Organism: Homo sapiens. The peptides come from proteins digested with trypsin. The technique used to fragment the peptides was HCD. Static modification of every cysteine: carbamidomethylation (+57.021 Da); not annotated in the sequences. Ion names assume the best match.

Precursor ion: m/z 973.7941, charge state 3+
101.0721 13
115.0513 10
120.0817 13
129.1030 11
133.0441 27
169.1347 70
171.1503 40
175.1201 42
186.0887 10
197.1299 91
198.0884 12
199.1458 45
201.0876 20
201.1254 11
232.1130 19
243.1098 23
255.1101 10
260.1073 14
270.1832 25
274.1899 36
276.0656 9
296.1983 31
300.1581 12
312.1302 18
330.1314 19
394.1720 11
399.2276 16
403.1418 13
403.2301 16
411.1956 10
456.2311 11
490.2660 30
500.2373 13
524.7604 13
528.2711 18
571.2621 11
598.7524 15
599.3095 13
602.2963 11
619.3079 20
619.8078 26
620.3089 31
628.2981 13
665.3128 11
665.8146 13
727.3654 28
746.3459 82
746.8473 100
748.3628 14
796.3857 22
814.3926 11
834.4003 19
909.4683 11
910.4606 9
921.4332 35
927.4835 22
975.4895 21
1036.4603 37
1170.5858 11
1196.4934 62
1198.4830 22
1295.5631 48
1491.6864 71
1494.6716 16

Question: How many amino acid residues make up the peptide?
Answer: The peptide is 27 residues long.

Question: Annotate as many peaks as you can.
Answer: 746.8473 is y13^2 iso1, 197.1299 is internal VP, 746.3459 is y13^2, 1491.6864 is y13, 169.1347 is internal VP-28, 1196.4934 is y10, 1295.5631 is y11, 199.1458 is b2, 175.1201 is y1, 171.1503 is a2, 1036.4603 is y9, 274.1899 is y2, 921.4332 is y8, 296.1983 is internal VPV, 490.2660 is y4, 727.3654 is b7, 133.0441 is imm(C(cam)), 270.1832 is b3, 243.1098 is internal GGQ, 927.4835 is b9, 796.3857 is b8-18, 619.3079 is y5, 201.0876 is internal AQ[Deamidated], 330.1314 is internal AQ[Deamidated]E, 834.4003 is y7, 232.1130 is internal CV-28, 528.2711 is b5, 403.2301 is y3, 399.2276 is b4, 598.7524 is y10^2, 260.1073 is internal CV, 599.3095 is b6, 101.0721 is imm(Q), 403.1418 is internal GGQC, 300.1581 is internal VAQ[Deamidated], 456.2311 is internal CVPV, 571.2621 is internal PVVCD, 909.4683 is b9-18, 201.1254 is internal SL, 814.3926 is b8, 186.0887 is internal GQ, 115.0513 is internal GG, 910.4606 is b9-17, 276.0656 is internal CD

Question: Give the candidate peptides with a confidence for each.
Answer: VVAQ[Deamidated]EAQSLGGQCVPVVCDSSQESEVR - 0.99

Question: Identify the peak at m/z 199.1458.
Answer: Ion: b2. m/z: 199.1458. Corresponds to the first 2 residues (VV), charge 1+.

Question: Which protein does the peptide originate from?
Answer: Dehydrogenase/reductase SDR family member 1 (DHRS1, Q96LJ7), residues 46 to 72.

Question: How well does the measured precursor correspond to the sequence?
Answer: m/z (calc) = 973.7868; error = +7.5 ppm.